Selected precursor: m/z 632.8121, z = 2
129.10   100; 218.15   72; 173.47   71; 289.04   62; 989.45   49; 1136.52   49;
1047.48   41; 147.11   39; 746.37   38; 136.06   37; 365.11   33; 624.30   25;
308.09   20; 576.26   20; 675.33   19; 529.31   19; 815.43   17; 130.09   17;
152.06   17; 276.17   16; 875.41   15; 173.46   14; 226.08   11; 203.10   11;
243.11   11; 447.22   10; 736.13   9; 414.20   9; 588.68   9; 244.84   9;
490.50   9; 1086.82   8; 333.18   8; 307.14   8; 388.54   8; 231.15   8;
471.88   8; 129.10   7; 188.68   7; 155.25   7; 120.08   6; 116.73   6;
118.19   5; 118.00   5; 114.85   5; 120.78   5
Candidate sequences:
1. KFNEAVENDAK 0.99
Chemical formula: C54H85N15O20 | Monoisotopic mass: 1263.6095 Da | Precursor mass error: +0.1 ppm | Bond coverage: 10 of 10 | Order not fixed by the main ion series: none
Fragment matches:
imm F 120.08
y1-18 129.10
y1-17 130.09
y1 147.11
y2 218.15
b2 276.17
y3 333.18
NEAV internal 414.20
y4 447.22
y5 576.26
precursor-17^2 624.30
y6 675.33
y7 746.37
y8 875.41
y9 989.45
b9 1047.48
y10 1136.52

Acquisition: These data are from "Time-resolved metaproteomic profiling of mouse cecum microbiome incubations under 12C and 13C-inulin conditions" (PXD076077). Mouse cecal microbial communities were incubated anaerobically in diluted medium with inulin, either unlabeled or uniformly 13C-labeled, to trace substrate assimilation into proteins by proteomic stable isotope probing. Samples were taken over a 24-hour time course (0–24 h) with biological replicates and analysed by label-free metaproteomics. Proteolysis: trypsin. These are HCD spectra acquired on Orbitrap Fusion.